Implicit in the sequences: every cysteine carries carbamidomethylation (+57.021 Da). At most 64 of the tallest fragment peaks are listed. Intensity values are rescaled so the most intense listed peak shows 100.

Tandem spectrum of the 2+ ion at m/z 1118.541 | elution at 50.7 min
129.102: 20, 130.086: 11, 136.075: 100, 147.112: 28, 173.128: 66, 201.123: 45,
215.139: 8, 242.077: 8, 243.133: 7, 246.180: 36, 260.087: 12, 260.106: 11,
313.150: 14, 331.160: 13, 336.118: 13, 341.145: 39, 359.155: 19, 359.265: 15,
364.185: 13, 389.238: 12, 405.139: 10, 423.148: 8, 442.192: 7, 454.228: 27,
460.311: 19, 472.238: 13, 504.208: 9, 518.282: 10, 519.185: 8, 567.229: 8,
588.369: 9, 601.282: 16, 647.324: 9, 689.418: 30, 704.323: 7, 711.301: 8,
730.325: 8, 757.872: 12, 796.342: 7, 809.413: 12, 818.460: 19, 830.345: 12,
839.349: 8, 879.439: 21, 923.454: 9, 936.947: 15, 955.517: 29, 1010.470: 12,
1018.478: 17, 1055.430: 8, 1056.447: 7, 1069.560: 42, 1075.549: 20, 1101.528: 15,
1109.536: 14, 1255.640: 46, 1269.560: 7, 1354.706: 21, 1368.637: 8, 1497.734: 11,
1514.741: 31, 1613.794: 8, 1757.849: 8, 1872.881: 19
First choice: SLYN[Deamidated]GSVCVWNHETQTLVK
Estimated probability: 99%
PTMs: deamidation on N4
Molecular formula: C98H150N26O32S
Bonds covered: 16 of 18
Measured neutral mass: 2235.067 Da
Peak identities:
147.112 y1
246.180 y2
359.265 y3
460.311 y4
588.369 y5
689.418 y6
818.460 y7
955.517 y8
1069.560 y9
1255.640 y10
1354.706 y11
1514.741 y12
757.872 y12^2+
1613.794 y13
1757.849 y15
879.439 y15^2+
1872.881 y16
936.947 y16^2+
1018.478 y17^2+
201.123 b2
364.185 b3
129.102 y1-H2O
130.086 y1-NH3
704.323 b7-H2O
173.128 a2
1109.536 prec-H2O^2+
215.139 internal-TL
242.077 internal-N[Deamidated]GS-H2O
260.087 internal-N[Deamidated]GS
260.106 internal-VC
313.150 internal-TQT-H2O
331.160 internal-TQT
336.118 internal-YN[Deamidated]G
341.145 internal-ETQ-H2O
359.155 internal-ETQ
423.148 internal-YN[Deamidated]GS
567.229 internal-WNHE
136.075 imm. Y

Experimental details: Taxonomy: Homo sapiens. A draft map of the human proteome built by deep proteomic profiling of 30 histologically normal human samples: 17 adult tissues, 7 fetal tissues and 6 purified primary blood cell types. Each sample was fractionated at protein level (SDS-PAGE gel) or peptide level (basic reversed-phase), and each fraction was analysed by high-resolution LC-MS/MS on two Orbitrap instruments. Experimental condition: clinical group: histologically normal; time: adult; material: monocytes; extract: basic reversed-phase peptide fractionation; method: basic reversed-phase fractionation, LTQ Orbitrap Elite; fraction: 13. Peptides were fragmented with HCD.